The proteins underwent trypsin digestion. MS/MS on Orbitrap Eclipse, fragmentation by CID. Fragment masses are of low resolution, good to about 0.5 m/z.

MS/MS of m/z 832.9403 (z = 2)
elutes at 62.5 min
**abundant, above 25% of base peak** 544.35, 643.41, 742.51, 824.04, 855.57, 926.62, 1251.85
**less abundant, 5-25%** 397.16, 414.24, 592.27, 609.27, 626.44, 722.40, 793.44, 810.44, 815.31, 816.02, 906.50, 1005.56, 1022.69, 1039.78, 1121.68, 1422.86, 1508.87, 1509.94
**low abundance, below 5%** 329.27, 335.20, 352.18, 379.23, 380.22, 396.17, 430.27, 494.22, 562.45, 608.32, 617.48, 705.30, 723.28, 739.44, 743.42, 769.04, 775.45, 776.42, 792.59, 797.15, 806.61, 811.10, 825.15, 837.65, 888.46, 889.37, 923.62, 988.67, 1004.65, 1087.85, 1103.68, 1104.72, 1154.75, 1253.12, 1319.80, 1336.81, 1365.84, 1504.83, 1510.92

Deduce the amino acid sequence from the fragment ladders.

The 2+ precursor ion, m/z 832.9403, has neutral mass 1663.866 Da.

y ions: C-terminus first, starting mass water plus a proton (19.018):
y? 329.27: +310.25 = a gap that fits F + Y, or M(+15.99) + Y (order open)
y? 430.27: +101.00 = T
y? 544.35: +114.08 = N
y? 643.41: +99.06 = V
y? 742.51: +99.10 = V
y? 855.57: +113.06 = L/I
y? 926.62: +71.05 = A
y? 1039.78: +113.16 = L/I
y? 1154.75: +114.97 = D
y? 1251.85: +97.10 = P
y? 1365.84: +113.99 = N
y? 1422.86: +57.02 = G
From the final y ion to the whole peptide (MH+): 242.01 = a gap that fits E + L/I, or N + Q (order open)

b ladder as read from the N-terminus, with a proton (1.007) as the base:
b? 414.24: +413.23 = a gap, not read here
b? 739.44: +325.20 = a gap, not read here
b? 810.44: +71.00 = A
b? 923.62: +113.18 = L/I
b? 1121.68: +198.06 = a gap that fits P + T, or V + V (order open)
b? 1336.81: +215.13 = a gap that fits N + T, or Q + S (order open)
Remainder from the last b ion to MH+ minus water: 310.05 = a gap that fits F + Y, or M(+15.99) + Y (order open)

These singly charged ions give only part of the sequence: (242.01 Da)GNPDLALVVNT(310.25 Da). Read L as L or I.

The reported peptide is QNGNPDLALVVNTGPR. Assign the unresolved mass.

242.01 = QN (calculated 242.102)
310.25 = GPR (calculated 310.175)
Its calculated mass is 1663.864 Da, and the precursor gives 1663.866.

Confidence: high
Ion assignments: {"824.04": "parent-H2O++", "1251.85": "y12", "643.41": "y6", "926.62": "y9", "742.51": "y7", "855.57": "y8", "544.35": "y5", "793.44": "b8-NH3", "609.27": "b6-NH3", "1039.78": "y10", "722.40": "b7-NH3", "906.50": "b9-NH3", "1005.56": "b10-NH3", "1022.69": "b10 or y10-NH3", "1422.86": "y14", "397.16": "b4-NH3", "414.24": "b4", "1121.68": "b11", "810.44": "b8", "1365.84": "y13", "923.62": "b9", "1104.72": "b11-NH3", "739.44": "b7", "396.17": "b4-H2O", "430.27": "y4", "1154.75": "y11", "1103.68": "b11-H2O", "792.59": "b8-H2O", "329.27": "y3", "743.42": "y7 isotope", "608.32": "b6-H2O", "1319.80": "b13-NH3", "1336.81": "b13", "723.28": "b7-NH3 isotope"}